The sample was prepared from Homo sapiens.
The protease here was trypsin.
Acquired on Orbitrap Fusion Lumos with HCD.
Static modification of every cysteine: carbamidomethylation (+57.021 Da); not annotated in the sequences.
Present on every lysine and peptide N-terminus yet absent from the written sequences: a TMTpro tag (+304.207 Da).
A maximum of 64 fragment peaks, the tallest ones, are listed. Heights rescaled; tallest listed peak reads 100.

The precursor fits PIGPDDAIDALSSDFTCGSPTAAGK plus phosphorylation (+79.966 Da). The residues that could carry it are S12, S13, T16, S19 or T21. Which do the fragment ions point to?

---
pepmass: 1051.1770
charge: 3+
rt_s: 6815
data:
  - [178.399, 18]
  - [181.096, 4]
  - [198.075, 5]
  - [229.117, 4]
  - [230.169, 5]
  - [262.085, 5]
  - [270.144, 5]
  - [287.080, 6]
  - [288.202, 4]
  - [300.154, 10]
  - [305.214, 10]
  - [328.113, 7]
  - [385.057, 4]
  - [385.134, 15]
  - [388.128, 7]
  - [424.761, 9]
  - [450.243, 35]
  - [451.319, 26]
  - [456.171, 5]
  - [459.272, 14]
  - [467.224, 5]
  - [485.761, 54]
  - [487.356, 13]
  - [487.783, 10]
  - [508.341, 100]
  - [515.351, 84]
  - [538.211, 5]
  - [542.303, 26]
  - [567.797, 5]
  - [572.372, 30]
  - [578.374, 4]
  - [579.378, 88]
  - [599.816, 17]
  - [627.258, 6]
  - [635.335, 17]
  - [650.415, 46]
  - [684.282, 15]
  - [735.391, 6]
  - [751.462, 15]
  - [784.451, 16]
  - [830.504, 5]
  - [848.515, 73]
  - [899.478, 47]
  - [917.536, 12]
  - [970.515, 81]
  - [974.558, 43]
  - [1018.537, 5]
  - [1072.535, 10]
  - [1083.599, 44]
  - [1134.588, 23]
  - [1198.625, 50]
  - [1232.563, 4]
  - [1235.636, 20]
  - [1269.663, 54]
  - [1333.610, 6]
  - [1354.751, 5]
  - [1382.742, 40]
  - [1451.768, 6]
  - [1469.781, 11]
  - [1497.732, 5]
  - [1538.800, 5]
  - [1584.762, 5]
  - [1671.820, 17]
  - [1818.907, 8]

The modified site is S19, giving PIGPDDAIDALSSDFTCGS(ph)PTAAGK. Checked against y6++ at 424.761, y5 at 751.462 and y6 at 848.515: S19 fits, no fit for T21. The modification must be on S19, not on T16, to fit y8 at 1072.535 and y9 at 1232.563. Judged by y8 at 1072.535, y10 at 1333.610 and b15 at 1818.907, the fit is to S19 and not to S13.

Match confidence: very strong
Identified fragments: 451.319 -> y1, 508.341 -> y2, 579.378 -> y3, 650.415 -> y4, 751.462 -> y5, 848.515 -> y6, 424.761 -> y6++, 1072.535 -> y8, 1232.563 -> y9, 1333.610 -> y10, 515.351 -> b2, 572.372 -> b3, 784.451 -> b5, 899.478 -> b6, 970.515 -> b7, 1083.599 -> b8, 1198.625 -> b9, 1269.663 -> b10, 1382.742 -> b11, 1469.781 -> b12, 1818.907 -> b15, 830.504 -> y6-H2O, 917.536 -> y7-H3PO4, 459.272 -> y7-H3PO4++, 974.558 -> y8-H3PO4, 487.783 -> y8-H3PO4++, 1134.588 -> y9-H3PO4, 567.797 -> y9-H3PO4++, 1235.636 -> y10-H3PO4, 1497.732 -> y12-H3PO4, 1584.762 -> y13-H3PO4, 1451.768 -> b12-H2O, 1538.800 -> b13-H2O, 487.356 -> a2, 1354.751 -> a11, 229.117 -> int(ID), 262.085 -> int(TC), 270.144 -> int(PTA), 300.154 -> int(DAI), 328.113 -> int(PDD), 385.057 -> int(CGS(ph)), 385.134 -> int(GPDD), 627.258 -> int(PDDAID), 305.214 -> cleaved tag